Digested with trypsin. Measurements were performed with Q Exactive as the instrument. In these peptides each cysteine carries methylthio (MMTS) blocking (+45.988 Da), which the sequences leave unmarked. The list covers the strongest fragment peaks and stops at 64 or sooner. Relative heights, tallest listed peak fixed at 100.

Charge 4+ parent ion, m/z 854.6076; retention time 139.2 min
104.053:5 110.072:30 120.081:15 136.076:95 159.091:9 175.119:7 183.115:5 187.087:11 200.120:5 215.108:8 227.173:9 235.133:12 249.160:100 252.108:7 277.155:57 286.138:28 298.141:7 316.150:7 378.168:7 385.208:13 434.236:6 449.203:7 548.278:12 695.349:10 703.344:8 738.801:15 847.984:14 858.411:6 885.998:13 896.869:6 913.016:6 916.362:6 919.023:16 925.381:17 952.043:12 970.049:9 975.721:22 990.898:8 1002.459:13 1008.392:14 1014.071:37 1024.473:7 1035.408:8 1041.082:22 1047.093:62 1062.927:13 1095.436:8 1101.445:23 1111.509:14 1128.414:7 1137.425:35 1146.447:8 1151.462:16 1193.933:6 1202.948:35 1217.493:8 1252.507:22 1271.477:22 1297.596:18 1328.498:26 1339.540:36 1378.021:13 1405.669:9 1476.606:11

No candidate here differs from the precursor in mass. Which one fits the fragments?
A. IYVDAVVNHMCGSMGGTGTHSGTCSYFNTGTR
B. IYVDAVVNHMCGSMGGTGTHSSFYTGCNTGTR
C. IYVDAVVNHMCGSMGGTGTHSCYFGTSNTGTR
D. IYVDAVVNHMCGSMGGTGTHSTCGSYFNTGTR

The answer is D.

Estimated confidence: almost certain
Ion assignments: imm(M) 104.053; imm(H) 110.072; imm(F) 120.081; imm(Y) 136.076; y1+ 175.119; a2+ 249.160; int(NH) 252.108; b2+ 277.155; int(VDA) 286.138; int(YVD) 378.168; int(VDAV) 385.208; y4+ 434.236; int(YVDA) 449.203; y5+ 548.278; y6+ 695.349; y13++ 738.801; y24+++ 847.984; y7+ 858.411; y25+++ 885.998; y17++ 896.869; y18-H2O++ 916.362; y26+++ 919.023; y18++ 925.381; y27+++ 952.043; y28+++ 975.721; y19++ 990.898; y9+ 1002.459; y29+++ 1014.071; y30+++ 1047.093; y21++ 1062.927; y31+++ 1101.445; y22-H2O++ 1128.414; y22++ 1137.425; y10+ 1151.462; y23-H2O++ 1193.933; y23++ 1202.948; y11+ 1252.507; y24++ 1271.477; y25++ 1328.498; y12+ 1339.540; y26++ 1378.021; y13+ 1476.606